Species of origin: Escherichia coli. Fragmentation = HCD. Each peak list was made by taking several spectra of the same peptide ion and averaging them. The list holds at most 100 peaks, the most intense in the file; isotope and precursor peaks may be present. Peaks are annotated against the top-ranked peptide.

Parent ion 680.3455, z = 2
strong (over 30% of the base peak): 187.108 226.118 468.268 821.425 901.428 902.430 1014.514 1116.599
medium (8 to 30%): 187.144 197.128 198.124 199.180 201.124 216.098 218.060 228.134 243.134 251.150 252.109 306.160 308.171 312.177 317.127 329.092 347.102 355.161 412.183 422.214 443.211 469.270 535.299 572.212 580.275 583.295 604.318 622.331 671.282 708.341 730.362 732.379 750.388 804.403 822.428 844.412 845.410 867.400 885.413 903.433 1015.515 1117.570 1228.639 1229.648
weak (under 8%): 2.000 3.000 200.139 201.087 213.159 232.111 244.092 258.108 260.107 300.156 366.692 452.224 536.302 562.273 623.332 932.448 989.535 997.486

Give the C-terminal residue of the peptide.
R = arginine.

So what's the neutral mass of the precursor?
It comes to 1358.676 Da, via (m/z − 1.00728) × 2.

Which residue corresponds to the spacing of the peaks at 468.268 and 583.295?
The gap is 115.027, which matches aspartate (D), residue mass 115.027.

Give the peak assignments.
312.177 = y2; 468.268 = y4; 469.270 = y4 isotope; 583.295 = y5; 730.362 = y6; 844.412 = y7; 845.410 = y7 isotope; 901.428 = y8; 902.430 = y8 isotope; 903.433 = y8 2nd isotope; 997.486 = y9-17; 1014.514 = y9; 1015.515 = y9 isotope; 1228.639 = y11; 1229.648 = y11 isotope

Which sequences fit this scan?
MLTIGNFDGVHR, 0.99

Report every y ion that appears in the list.
y2, y4, y5, y6, y7, y8, y9 and y11.

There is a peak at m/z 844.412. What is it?
The identity of the m/z 844.412 peak is y7: the last 7 residues (NFDGVHR), charge 1+.